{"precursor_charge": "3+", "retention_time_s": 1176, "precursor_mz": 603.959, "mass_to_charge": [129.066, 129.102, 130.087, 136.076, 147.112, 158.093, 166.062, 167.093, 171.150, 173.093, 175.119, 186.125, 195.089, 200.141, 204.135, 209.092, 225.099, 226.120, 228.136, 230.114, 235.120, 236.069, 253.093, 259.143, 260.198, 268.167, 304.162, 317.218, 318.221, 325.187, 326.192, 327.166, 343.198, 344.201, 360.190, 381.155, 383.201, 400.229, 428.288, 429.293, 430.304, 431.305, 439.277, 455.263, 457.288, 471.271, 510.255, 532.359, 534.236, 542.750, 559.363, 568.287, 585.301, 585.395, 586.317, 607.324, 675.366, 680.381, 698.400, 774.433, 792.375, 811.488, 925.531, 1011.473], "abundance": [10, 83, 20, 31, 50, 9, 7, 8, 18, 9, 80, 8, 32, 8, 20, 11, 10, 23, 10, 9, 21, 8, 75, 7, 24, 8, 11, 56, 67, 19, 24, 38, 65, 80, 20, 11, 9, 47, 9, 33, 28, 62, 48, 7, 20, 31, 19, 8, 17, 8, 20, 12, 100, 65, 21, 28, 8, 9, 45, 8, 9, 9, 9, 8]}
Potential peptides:
  DHQSEKC(cam)NLINAPAGR [0.99]
Mods: carbamidomethylation on C7
Elemental formula: C73H120N26O26S
Calculated monoisotopic mass: 1808.8588 Da
Matched intensity: 30%
Species: Myxococcus xanthus
Neutral mass: 1808.855 Da
Residues the ladder does not order: D1-H2, S4-E5, K6-C7, P13-G15
Ions assigned: 585.30: y6; 175.12: y1; 253.09: b2; 400.23: y4; 698.40: y7; 471.27: y5; 607.32: y11++; 226.12: int(PAG); 568.29: y6-NH3; 381.16: b3; 225.10: a2; 811.49: y8; 925.53: y9; 383.20: y4-NH3; 158.09: y1-NH3; 455.26: int(NLIN)

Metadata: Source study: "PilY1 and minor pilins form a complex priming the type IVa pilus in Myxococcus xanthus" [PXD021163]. The sample analysed here came from Myxococcus xanthus DK 1622. Sample conditions: strain: DK1622 derivative. Proteins were digested with trypsin. Note that the instrument was Q Exactive.